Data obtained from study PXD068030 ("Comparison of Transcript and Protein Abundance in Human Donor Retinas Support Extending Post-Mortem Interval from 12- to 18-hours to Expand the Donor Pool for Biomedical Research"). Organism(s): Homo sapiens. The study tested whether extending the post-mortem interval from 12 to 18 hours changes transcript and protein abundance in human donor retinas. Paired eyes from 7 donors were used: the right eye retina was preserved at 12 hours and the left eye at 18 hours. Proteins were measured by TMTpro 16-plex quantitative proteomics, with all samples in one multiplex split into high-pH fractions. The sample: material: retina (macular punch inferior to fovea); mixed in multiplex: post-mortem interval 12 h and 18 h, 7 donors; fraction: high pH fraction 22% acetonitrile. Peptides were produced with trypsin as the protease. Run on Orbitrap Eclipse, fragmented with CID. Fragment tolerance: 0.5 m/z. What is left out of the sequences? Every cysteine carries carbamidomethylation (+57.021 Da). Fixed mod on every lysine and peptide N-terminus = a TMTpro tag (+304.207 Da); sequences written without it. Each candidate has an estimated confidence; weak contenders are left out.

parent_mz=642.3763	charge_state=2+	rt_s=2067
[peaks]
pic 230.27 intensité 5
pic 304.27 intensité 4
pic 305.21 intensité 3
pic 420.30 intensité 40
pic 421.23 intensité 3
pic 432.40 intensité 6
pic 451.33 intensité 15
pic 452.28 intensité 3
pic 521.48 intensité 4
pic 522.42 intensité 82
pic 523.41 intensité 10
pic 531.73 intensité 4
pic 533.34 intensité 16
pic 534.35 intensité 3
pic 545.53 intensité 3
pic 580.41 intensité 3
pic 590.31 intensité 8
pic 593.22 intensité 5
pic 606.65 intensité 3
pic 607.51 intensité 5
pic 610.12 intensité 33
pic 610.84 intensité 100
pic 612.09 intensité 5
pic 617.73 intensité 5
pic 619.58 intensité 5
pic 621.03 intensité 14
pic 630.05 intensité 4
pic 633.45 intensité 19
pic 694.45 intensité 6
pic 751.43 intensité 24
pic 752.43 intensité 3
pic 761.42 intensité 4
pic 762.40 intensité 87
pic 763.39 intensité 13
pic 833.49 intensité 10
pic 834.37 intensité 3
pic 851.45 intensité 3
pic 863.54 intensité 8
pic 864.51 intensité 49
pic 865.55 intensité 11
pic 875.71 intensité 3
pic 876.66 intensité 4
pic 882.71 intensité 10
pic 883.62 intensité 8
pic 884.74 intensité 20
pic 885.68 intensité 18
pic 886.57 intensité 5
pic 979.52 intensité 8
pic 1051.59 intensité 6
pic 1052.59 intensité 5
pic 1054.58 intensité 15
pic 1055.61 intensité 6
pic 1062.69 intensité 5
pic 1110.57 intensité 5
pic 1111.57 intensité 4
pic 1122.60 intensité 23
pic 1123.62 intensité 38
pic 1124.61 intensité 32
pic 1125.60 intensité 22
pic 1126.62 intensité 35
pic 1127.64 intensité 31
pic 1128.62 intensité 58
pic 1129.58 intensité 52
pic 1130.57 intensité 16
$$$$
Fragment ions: b1 = 420.30 | b1 M+1 = 421.23 | y1 = 451.33 | y1 M+1 = 452.28 | y2 = 522.42 | y2 M+1 = 523.41 | b2 = 533.34 | b2 M+1 = 534.35 | b3 = 590.31 | parent-H2O 2+ = 633.45 | y4 = 694.45 | y5 = 751.43 | y5 M+1 = 752.43 | b5 = 762.40 | b5 M+1 = 763.39 | b6 = 833.49 | b6 M+1 = 834.37 | y6 = 864.51 | y6 M+1 = 865.55
Top candidate: DLGGN[Deamidated]AK [95%]
Modified residues: deamidation on N5 | Monoisotopic mass: 1282.7378 Da | Precursor mass error: +0.2 ppm | Explained intensity: 38% | Protein match: Isocitrate dehydrogenase [NAD] subunit alpha, mitochondrial (IDH3A, P50213) | Protein positions: 344-350 | Taxon: Homo sapiens | Observed mass: 1282.738 Da | Residues the ladder does not order: G4-N5